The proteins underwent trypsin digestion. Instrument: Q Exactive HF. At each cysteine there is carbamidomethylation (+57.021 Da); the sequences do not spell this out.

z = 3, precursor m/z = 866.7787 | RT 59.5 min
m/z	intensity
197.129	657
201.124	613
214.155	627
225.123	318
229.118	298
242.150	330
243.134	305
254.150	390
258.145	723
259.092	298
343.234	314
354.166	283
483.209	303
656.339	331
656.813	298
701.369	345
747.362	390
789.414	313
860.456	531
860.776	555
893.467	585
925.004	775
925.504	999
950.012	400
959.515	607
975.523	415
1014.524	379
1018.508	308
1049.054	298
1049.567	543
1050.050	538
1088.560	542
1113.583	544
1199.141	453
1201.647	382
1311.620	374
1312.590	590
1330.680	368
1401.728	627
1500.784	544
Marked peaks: 959.52 -> y10 | 1088.56 -> y11 +E | 1201.65 -> y12 +I | 1330.68 -> y13 +E | 1401.73 -> y14 +A | 701.37 -> y14^2 | 1500.78 -> y15 +V | 242.15 -> b2 +QL | 201.12 -> y2-NH3 | 225.12 -> b2-NH3 | 354.17 -> b3-NH3 | 214.16 -> a2 | 860.78 -> parent-H2O^3
Candidates: {"QLEDAEIDAIVAEIEAEKAAAEAAK": "90%"}
Modified residues: none
Error: +2.7 ppm
Backbone bonds with an ion: 7 of 24
Precursor neutral mass: 2597.314 Da
Order not shown by the fragments: Q1-L2, E3-I10, A16-K25